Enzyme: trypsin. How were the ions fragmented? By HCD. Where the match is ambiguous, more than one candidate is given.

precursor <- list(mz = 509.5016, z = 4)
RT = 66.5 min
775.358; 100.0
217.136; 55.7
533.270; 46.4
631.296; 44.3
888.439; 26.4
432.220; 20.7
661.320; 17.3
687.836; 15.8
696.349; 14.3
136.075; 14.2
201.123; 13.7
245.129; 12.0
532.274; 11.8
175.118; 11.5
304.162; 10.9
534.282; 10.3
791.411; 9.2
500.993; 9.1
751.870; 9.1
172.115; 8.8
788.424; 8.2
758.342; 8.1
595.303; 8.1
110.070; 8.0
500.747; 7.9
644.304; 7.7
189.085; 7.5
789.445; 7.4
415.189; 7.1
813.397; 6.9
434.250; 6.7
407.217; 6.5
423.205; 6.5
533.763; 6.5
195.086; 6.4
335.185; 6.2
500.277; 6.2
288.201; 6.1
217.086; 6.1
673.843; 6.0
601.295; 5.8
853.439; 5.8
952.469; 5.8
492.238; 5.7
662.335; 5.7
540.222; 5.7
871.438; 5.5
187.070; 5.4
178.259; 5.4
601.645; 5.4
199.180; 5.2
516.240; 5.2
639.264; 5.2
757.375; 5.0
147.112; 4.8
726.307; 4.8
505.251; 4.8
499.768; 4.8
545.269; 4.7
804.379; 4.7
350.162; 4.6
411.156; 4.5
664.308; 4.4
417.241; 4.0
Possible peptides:
1. SEGHEVSILHGDLQTQER | 99%
Formula: C84H135N27O32; Calculated mass: 2033.9766 Da; Share of listed intensity explained: 35%; Backbone bonds with an ion: 11 of 17; Precursor neutral mass: 2033.977 Da; Order taken from the database: S1-H4, E5-V6, G11-D12
Ion assignments: 110.070 = imm H, 175.118 = y1, 189.085 = a2, 304.162 = y2, 411.156 = b4, 415.189 = y3-NH3, 432.220 = y3, 505.251 = precursor-NH3++++, 516.240 = y4-NH3, 533.270 = y4, 545.269 = b10++, 631.296 = b12++, 639.264 = b6, 644.304 = y5-NH3, 661.320 = y5, 687.836 = b13++, 726.307 = b7, 751.870 = b14++, 757.375 = y6-NH3, 871.438 = y7-H2O, 952.469 = b9